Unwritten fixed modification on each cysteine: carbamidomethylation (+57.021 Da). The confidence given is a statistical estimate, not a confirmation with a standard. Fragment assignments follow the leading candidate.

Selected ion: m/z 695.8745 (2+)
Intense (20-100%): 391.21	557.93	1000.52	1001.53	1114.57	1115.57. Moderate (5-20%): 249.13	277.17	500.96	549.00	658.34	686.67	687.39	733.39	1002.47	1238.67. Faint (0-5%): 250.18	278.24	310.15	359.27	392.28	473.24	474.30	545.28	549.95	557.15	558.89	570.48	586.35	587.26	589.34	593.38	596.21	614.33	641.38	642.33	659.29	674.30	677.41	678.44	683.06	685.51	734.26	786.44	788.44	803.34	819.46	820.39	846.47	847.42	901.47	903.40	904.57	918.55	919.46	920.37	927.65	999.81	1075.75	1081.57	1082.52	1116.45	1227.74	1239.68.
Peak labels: 310.15: y2 | 473.24: y3 | 586.35: y4 | 733.39: y5 | 846.47: y6 | 903.40: y7 | 1000.52: y8 | 500.96: y8²⁺ | 1114.57: y9 | 557.93: y9²⁺ | 614.33: y10²⁺ | 277.17: b2 | 391.21: b3 | 545.28: b5 | 658.34: b6 | 918.55: b8 | 1081.57: b9 | 641.38: b6-NH3 | 788.44: b7-NH3 | 249.13: a2 | 686.67: precursor-H2O²⁺ | 392.28: b3+i | 474.30: y3+i | 642.33: b6-NH3+i | 659.29: b6+i | 734.26: y5+i | 847.42: y6+i | 904.57: y7+i | 1001.53: y8+i | 1082.52: b9+i | 1115.57: y9+i
Call: YLNPGIFLYYK
Conf.: high
PTMs: none
Theoretical neutral mass: 1389.7333 Da
Cleavages seen: 9 of 10
Source protein: alanine--glyoxylate transaminase (KP509_06G044400, A0A8T2UKD3)
Taxon: Ceratopteris richardii

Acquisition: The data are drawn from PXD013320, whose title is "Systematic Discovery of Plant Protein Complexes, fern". Species sampled: Ceratopteris richardii. Sample conditions: run type: fraction series; material: frond extract; extract: native extract, size exclusion chromatography. enzyme=trypsin. What were the spectra measured on? Orbitrap Fusion. Low-resolution MS/MS; allow 0.5 m/z on fragment masses.